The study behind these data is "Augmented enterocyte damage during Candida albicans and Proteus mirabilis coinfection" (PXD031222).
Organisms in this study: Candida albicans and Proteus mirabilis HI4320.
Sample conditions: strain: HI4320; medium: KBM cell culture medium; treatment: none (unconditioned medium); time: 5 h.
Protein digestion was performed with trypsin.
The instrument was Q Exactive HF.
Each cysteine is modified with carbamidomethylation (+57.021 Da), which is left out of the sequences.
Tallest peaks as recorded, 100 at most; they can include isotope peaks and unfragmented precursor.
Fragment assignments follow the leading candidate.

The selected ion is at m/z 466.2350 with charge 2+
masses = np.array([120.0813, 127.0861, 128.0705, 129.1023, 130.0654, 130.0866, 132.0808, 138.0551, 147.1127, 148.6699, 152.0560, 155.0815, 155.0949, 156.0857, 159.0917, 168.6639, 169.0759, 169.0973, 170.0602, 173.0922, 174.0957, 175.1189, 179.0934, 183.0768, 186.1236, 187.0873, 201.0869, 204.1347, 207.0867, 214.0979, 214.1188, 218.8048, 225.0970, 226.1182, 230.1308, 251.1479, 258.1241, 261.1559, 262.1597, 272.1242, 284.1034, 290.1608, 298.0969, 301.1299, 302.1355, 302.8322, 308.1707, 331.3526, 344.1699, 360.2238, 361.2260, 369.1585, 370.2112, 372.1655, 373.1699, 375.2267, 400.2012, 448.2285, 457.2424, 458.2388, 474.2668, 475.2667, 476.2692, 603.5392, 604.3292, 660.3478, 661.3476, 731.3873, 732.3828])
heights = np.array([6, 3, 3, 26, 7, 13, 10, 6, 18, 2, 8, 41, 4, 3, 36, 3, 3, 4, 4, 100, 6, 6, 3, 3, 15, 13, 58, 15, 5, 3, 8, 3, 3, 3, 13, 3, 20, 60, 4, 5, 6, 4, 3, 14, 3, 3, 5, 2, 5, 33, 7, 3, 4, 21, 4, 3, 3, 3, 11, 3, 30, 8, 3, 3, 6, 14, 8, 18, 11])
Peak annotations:
147.1127,y1 +K
204.1347,y2 +G
261.1559,y3 +G
360.2238,y4 +V
474.2668,y5 +N
660.3478,y6 +W
731.3873,y7 +A
201.0869,b2 +AE
272.1242,b3 +A
129.1023,y1-H2O
130.0866,y1-NH3
186.1236,y2-H2O
457.2424,y5-NH3
183.0768,b2-H2O
173.0922,a2
214.1188,int. NV
230.1308,int. AW-CO
258.1241,int. AW
301.1299,int. WN
372.1655,int. AWN
400.2012,int. WNV
159.0917,imm. W
174.0957,a2 13C
262.1597,y3 13C
302.1355,int. WN 13C
361.2260,y4 13C
373.1699,int. AWN 13C
475.2667,y5 13C
476.2692,y5 13C2
661.3476,y6 13C
Candidate sequences:
  AEAWNVGGK	very strong
Molecular formula: C41H62N12O13; Cleavages seen: 7 of 8; Precursor neutral mass: 930.455 Da